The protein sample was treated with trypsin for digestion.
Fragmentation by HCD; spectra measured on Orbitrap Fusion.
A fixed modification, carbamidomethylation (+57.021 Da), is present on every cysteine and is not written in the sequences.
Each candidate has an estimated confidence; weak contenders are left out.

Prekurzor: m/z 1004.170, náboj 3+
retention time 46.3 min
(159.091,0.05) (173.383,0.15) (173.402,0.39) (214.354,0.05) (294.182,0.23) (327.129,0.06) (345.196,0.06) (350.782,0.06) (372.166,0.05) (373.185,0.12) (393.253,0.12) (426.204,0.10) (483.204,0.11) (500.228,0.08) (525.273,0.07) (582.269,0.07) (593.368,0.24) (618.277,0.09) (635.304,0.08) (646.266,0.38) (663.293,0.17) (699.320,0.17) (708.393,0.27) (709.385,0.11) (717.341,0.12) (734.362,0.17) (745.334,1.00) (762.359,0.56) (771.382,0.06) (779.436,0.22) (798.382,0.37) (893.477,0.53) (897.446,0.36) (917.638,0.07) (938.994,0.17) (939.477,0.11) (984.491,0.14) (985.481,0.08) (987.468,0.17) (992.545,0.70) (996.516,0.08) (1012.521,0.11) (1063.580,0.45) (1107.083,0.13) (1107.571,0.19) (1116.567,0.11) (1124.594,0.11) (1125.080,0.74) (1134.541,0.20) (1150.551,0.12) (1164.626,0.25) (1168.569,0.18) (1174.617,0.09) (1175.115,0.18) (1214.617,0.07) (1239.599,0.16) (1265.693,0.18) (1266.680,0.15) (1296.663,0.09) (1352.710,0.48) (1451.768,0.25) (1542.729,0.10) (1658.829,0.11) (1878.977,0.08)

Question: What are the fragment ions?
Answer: 294.18 -> y2 +FK, 393.25 -> y3 +V, 593.37 -> y5 +TV, 708.39 -> y6 +N(+0.98), 779.44 -> y7 +A, 893.48 -> y8 +N, 992.55 -> y9 +V, 1063.58 -> y10 +A, 1164.63 -> y11 +T, 1265.69 -> y12 +T, 1352.71 -> y13 +S, 1451.77 -> y14 +V, 938.99 -> y18++, 1012.52 -> y19++ +F, 1125.08 -> y22++ +PGA, 1174.62 -> y23++ +V, 372.17 -> b3 +ANW, 500.23 -> b5 +GA, 663.29 -> b6 +Y, 762.36 -> b7 +V, 987.47 -> b10 +PGA, 1134.54 -> b11 +F, 1116.57 -> y22-NH3++, 483.20 -> b5-NH3, 646.27 -> b6-NH3, 745.33 -> b7-NH3, 1542.73 -> b15-NH3, 734.36 -> a7, 327.13 -> internal-PDN, 373.19 -> internal-PGAF, 525.27 -> internal-PDNVV, 159.09 -> immonium W, 1175.12 -> y23++ isotope

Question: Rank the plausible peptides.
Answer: ANWGAYVPGAFPDNVVSTTAVNAN(+0.98)TVVFK
Confidence: 99%

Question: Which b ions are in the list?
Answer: b3, b5, b6, b7, b10 and b11.

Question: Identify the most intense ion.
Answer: For m/z 745.334, the assignment is b7-NH3: the first 7 residues (ANWGAYV), charge 1+ after loss of ammonia.